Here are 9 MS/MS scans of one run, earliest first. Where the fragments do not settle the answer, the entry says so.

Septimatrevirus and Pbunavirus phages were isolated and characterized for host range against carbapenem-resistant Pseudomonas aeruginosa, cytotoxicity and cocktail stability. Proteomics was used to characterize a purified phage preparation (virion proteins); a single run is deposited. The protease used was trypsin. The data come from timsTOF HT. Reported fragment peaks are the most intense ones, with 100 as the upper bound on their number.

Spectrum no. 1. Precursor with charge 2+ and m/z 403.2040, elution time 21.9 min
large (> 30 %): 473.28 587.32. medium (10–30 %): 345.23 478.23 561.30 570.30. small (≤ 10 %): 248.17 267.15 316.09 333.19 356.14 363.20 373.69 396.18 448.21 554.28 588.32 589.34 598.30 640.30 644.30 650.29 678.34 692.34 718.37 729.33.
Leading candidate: SMNQVAR
Assignment confidence: 0.85
Other contenders: nothing close
PTMs: none
Chemical formula: C31H56N12O11S
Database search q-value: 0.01
Residues whose order the peaks leave open: V5-R7
Annotated peaks: b3-NH3+ = 316.09 | y3+ = 345.23 | y4+ = 473.28 | y5-NH3+ = 570.30 | y5+ = 587.32 | y6+ = 718.37

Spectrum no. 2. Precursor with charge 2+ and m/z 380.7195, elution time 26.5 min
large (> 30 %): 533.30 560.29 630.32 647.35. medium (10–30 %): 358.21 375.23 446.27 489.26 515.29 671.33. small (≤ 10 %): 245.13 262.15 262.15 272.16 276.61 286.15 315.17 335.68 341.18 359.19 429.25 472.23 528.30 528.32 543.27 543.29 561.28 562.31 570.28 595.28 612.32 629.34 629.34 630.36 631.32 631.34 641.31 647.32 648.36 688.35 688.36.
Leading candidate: LNSAISR
Assignment confidence: 0.95
Other contenders: nothing close
PTMs: none
Chemical formula: C31H57N11O11
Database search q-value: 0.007
Residues whose order the peaks leave open: S6-R7
Annotated peaks: y2-NH3+ = 245.13 | y2+ = 262.15 | internal SAI = 272.16 | b3+ = 315.17 | y3-NH3+ = 358.21 | internal SAIS = 359.19 | y3+ = 375.23 | y4-NH3+ = 429.25 | y4+ = 446.27 | y5-H2O+ = 515.29 | y5+ = 533.30 | y6-H2O+ = 629.34 | y6-NH3+ = 630.32 | y6+ = 647.35

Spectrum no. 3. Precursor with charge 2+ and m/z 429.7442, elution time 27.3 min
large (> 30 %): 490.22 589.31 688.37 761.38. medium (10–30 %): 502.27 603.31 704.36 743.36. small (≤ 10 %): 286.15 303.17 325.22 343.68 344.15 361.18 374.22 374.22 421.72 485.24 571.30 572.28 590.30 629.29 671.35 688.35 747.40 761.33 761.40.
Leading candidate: GLVSQAQR
Assignment confidence: 0.98
Other contenders: nothing close
PTMs: none
Chemical formula: C35H63N13O12
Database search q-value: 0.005
Residues whose order the peaks leave open: G1-L2, Q7-R8
Annotated peaks: y2-NH3+ = 286.15 | y2+ = 303.17 | y3+ = 374.22 | y4-NH3+ = 485.24 | y4+ = 502.27 | y5-H2O+ = 571.30 | y5-NH3+ = 572.28 | y5+ = 589.31 | y6-NH3+ = 671.35 | y6+ = 688.37

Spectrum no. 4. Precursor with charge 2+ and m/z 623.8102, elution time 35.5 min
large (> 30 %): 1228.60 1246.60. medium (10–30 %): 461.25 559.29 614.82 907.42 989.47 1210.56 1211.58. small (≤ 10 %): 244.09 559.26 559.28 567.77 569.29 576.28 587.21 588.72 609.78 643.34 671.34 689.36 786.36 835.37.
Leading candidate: EKDGQLDWQK
Assignment confidence: 0.95
Other contenders: nothing close
PTMs: none
Chemical formula: C54H83N15O19
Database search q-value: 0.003
Residues whose order the peaks leave open: D3-Q5, W8-K10
Annotated peaks: y3+ = 461.25 | y9++ = 559.28 | y4+ = 576.28 | a6+ = 643.34 | b6+ = 671.34 | y5+ = 689.36 | b7+ = 786.36 | y8+ = 989.47 | parent+ = 1246.60

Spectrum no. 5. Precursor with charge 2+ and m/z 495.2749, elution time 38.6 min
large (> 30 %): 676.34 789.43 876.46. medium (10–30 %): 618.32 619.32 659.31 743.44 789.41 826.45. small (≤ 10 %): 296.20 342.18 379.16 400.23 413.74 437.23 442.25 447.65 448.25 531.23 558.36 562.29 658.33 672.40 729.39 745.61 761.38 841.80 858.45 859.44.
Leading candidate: ISLGGNSSVR
Assignment confidence: 0.99
Other contenders: nothing close
PTMs: none
Chemical formula: C40H72N14O15
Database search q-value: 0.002
Residues whose order the peaks leave open: S7-R10
Annotated peaks: b3-H2O+ = 296.20 | y4+ = 448.25 | y5+ = 562.29 | y6+ = 619.32 | y7-H2O+ = 658.33 | y7-NH3+ = 659.31 | y7+ = 676.34 | y8+ = 789.43 | y9-H2O+ = 858.45 | y9-NH3+ = 859.44 | y9+ = 876.46

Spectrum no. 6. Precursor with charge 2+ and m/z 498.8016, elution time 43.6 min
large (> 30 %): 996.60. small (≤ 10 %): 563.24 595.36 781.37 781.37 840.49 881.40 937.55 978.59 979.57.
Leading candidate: RPVLELGGR
Assignment confidence: 0.70
Other contenders: nothing close
Annotated peaks: b5+ = 595.36 | y8+ = 840.49 | parent+ = 996.60

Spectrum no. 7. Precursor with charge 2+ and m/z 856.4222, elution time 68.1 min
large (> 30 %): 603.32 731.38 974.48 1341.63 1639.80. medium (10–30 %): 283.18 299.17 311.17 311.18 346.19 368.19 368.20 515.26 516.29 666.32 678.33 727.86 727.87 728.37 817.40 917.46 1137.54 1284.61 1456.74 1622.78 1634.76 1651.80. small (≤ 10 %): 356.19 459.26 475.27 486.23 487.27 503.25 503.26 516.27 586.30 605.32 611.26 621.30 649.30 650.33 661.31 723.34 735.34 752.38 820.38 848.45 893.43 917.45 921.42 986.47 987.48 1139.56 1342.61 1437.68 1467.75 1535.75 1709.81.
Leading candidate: not identified

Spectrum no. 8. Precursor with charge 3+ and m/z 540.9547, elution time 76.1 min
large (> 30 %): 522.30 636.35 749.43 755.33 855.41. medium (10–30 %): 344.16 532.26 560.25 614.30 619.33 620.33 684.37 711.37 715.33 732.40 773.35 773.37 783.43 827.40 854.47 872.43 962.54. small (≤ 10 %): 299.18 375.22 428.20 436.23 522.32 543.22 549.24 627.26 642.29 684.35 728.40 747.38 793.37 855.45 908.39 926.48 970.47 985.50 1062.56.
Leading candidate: YGPQNVGGVINFVTR
Assignment confidence: 0.90
Other contenders: nothing close
PTMs: none
Chemical formula: C73H113N21O21
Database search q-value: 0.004
Residues whose order the peaks leave open: Y1-N5, F12-R15
Annotated peaks: y6++ = 375.22 | y4+ = 522.30 | b5-NH3+ = 543.22 | b5+ = 560.25 | y5-NH3+ = 619.33 | y5+ = 636.35 | b6-NH3+ = 642.29 | y6-NH3+ = 732.40 | y6+ = 749.43 | b8-H2O+ = 755.33 | b8+ = 773.35 | b9-NH3+ = 855.41 | b9+ = 872.43 | y9+ = 962.54 | b10+ = 985.50

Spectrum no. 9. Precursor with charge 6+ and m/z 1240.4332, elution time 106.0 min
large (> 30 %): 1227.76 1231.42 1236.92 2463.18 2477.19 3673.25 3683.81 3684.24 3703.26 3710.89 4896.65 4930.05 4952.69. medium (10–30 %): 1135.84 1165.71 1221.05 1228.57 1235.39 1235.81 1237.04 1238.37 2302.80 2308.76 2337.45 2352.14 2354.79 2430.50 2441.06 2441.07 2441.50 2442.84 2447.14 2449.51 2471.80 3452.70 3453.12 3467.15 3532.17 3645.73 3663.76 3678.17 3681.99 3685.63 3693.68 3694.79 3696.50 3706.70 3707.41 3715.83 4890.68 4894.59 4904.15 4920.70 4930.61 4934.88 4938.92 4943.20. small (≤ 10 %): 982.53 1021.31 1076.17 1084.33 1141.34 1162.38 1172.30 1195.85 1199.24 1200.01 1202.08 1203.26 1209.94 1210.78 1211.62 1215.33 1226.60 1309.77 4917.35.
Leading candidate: none found